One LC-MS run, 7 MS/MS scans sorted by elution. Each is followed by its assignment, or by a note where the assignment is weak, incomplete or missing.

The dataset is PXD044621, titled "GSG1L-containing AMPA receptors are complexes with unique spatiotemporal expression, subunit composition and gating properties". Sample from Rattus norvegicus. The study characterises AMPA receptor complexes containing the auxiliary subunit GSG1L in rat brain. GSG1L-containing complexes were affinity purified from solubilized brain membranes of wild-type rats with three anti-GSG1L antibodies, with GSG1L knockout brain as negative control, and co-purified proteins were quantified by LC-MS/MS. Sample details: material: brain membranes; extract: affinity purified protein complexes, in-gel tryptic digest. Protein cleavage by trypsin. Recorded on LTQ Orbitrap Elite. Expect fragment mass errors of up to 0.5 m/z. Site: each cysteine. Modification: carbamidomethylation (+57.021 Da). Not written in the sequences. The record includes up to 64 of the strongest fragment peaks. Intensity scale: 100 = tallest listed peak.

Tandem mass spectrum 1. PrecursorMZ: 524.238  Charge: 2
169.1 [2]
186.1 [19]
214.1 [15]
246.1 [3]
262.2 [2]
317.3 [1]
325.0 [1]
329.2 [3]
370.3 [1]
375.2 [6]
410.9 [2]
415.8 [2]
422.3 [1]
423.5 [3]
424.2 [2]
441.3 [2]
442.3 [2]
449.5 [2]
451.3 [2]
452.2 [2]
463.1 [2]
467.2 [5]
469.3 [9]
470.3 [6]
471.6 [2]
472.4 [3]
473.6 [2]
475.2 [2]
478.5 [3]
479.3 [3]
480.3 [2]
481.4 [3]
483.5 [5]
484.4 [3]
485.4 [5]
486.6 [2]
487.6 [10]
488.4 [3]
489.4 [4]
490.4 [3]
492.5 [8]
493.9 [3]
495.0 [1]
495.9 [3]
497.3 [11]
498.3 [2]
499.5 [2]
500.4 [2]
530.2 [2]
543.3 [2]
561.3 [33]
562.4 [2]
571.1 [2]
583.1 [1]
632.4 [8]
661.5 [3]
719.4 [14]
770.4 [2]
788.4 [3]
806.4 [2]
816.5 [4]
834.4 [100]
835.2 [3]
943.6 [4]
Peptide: NVS[Formyl]SAGEEAR (prob. 0.90)
Modifications: formylation on S3
Chemical formula: C40H66N14O19
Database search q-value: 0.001
Fragment ions: a2 (186.1) | b2 (214.1) | y2 (246.1) | b3 (329.2) | y3 (375.2) | y9^2 (467.2) | b5-H2O (469.3) | y5 (561.3) | y5+i (562.4) | y6 (632.4) | y7 (719.4) | y8 (834.4) | y8+i (835.2)

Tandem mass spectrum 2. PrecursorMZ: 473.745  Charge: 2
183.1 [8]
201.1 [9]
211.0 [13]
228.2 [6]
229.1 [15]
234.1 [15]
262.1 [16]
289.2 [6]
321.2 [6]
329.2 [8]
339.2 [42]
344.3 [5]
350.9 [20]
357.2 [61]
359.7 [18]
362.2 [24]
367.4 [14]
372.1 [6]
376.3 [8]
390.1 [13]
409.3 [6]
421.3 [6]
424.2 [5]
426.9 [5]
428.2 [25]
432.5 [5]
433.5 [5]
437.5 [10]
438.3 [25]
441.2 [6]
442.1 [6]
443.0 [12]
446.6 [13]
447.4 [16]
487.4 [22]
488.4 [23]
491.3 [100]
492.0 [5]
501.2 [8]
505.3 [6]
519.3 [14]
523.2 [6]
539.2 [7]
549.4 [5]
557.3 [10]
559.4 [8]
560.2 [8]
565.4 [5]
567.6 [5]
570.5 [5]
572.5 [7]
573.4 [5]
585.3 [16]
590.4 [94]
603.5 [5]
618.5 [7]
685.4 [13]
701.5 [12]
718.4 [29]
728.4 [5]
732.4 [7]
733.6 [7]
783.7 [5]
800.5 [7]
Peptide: none found

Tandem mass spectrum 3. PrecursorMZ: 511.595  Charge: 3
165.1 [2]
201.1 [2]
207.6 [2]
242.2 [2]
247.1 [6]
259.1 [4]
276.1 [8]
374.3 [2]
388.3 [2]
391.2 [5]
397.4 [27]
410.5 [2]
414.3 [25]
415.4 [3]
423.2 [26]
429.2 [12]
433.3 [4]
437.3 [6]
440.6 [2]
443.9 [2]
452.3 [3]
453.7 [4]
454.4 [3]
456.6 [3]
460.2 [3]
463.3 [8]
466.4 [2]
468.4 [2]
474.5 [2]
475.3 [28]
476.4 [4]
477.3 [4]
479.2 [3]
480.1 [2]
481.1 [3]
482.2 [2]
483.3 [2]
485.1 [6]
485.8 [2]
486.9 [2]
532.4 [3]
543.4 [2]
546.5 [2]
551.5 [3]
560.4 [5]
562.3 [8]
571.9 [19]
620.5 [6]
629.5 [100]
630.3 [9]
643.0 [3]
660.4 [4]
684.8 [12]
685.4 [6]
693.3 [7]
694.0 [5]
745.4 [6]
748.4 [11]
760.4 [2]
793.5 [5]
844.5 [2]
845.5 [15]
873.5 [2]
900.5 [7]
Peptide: FQDLGVKN[Deamidated]SEPAAR (prob. 0.99)
Modifications: deamidation on N8
Chemical formula: C66H105N19O23
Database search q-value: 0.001
Fragment ions: b2-NH3 (259.1) | b2 (276.1) | b3 (391.2) | y4 (414.3) | y4+i (415.4) | y8^2 (437.3) | b8^2 (452.3) | b10^2 (560.4) | y11^2 (571.9) | y12^2 (629.5) | y6 (630.3) | b6 (660.4) | y13-NH3^2 or y13-H2O^2 (684.8) | y13^2 (693.3) | y7 (745.4) | y8 (873.5)

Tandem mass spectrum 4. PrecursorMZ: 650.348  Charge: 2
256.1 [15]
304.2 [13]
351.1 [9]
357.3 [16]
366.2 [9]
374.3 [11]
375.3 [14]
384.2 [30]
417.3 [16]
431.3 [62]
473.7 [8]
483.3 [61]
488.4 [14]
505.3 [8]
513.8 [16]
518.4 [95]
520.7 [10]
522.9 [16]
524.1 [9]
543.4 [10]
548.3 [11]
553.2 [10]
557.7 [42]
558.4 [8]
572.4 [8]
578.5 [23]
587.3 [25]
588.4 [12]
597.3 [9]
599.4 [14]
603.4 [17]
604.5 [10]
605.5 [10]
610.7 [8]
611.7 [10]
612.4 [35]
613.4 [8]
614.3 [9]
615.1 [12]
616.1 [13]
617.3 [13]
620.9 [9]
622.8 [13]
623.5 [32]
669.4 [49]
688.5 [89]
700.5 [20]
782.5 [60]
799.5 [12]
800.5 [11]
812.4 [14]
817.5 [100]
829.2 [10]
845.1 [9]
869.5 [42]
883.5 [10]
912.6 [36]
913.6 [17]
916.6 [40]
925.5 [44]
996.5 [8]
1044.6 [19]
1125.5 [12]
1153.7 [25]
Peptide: [Formyl]-QVQVEGLSGNIK (prob. 0.90)
Modifications: formylation on the N-terminus
Chemical formula: C55H94N16O20
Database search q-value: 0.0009
Fragment ions: b2 (256.1) | y3-NH3 (357.3) | b3-H2O (366.2) | y3 (374.3) | b3 (384.2) | y4 (431.3) | b4 (483.3) | y5 (518.4) | y10^2 (522.9) | y11^2 (572.4) | b5 (612.4) | b5+i (613.4) | b6 (669.4) | y7 (688.5) | b7 (782.5) | y8-H2O (799.5) | y8 (817.5) | b8 (869.5) | y9 (916.6) | y10 (1044.6) | b11 (1153.7)

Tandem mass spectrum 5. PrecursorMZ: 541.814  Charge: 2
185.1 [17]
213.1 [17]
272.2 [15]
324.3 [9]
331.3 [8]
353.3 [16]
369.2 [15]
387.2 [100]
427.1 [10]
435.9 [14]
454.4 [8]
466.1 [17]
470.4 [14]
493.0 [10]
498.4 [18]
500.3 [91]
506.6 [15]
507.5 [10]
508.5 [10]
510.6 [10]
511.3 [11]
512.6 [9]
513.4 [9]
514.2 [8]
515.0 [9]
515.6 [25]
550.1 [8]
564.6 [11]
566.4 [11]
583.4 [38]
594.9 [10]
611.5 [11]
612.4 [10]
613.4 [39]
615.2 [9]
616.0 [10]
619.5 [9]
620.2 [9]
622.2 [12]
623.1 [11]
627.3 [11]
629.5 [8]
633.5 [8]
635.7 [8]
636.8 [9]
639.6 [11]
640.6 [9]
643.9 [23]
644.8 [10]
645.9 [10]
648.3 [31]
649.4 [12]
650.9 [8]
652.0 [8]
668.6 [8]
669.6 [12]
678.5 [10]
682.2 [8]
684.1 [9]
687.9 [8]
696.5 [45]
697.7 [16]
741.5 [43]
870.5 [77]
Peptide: LVEQLLS[Formyl]PR (prob. 0.90)
Modifications: formylation on S7
Chemical formula: C48H83N13O15
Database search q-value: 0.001
Fragment ions: a2 (185.1) | b2 (213.1) | y2 (272.2) | b3-H2O (324.3) | y3-H2O (369.2) | y3 (387.2) | y7^2 (435.9) | b4 (470.4) | y4 (500.3) | b5-NH3 (566.4) | b5 (583.4) | y5 (613.4) | b6-H2O (678.5) | b6 (696.5) | y6 (741.5) | y7 (870.5)

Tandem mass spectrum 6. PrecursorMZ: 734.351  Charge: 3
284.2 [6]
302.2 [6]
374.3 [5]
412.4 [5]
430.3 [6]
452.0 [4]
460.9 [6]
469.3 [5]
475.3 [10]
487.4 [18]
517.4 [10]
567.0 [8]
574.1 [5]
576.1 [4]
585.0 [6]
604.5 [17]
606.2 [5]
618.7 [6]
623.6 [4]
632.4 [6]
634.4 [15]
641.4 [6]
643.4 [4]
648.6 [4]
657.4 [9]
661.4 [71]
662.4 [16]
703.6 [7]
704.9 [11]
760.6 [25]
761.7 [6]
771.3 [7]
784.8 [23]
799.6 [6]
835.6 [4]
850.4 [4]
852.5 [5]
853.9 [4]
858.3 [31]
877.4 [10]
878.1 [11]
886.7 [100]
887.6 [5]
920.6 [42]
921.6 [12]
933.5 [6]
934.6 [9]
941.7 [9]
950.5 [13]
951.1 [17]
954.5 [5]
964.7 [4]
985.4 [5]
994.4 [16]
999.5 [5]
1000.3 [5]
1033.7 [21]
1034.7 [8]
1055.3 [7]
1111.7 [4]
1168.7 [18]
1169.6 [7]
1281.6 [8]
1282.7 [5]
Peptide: [Formyl]-SVSQGFCFNILCVGETGLGK (prob. 0.65); S[Formyl]VSQGFCFNILCVGETGLGK (prob. 0.15); SVS[Formyl]QGFCFNILCVGETGLGK (prob. 0.05)
Fragment ions (first sequence): b3-H2O (284.2) | b3 (302.2) | y4 (374.3) | b4 (430.3) | y9^2 (460.9) | b5-H2O (469.3) | y5 (475.3) | b5 (487.4) | y10^2 (517.4) | y11^2 (574.1) | b10^2 (585.0) | y6 (604.5) | b11-H2O^2 (632.4) | b6 (634.4) | b11^2 (641.4) | y7-H2O (643.4) | y7 (661.4) | y7+i (662.4) | y13^2 (704.9) | y8 (760.6) | y8+i (761.7) | y14^2 (784.8) | b14^2 (799.6) | y15^2 (858.3) | y16^2 (886.7) | y9 (920.6) | y9+i (921.6) | y17-H2O^2 or b8 (941.7) | y17^2 (950.5) | y18^2 (994.4) | y10 (1033.7) | b10 (1168.7) | b10+i (1169.6) | b11 (1281.6) | b11+i (1282.7)

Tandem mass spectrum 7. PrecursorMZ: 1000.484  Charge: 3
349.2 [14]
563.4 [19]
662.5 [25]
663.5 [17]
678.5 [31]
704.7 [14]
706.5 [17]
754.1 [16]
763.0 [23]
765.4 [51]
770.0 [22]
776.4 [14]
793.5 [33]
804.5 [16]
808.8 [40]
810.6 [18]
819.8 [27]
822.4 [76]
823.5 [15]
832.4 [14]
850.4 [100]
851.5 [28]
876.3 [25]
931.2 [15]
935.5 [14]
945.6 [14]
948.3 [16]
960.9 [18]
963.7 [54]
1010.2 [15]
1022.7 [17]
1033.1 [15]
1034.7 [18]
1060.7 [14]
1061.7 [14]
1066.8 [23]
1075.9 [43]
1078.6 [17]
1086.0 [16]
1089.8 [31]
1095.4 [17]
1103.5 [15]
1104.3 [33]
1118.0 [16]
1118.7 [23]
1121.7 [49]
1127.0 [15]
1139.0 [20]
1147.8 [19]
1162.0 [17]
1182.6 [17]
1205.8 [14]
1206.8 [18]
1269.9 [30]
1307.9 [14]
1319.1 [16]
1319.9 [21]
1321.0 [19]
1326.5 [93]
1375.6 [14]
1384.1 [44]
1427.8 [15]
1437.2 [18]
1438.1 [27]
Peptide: unidentified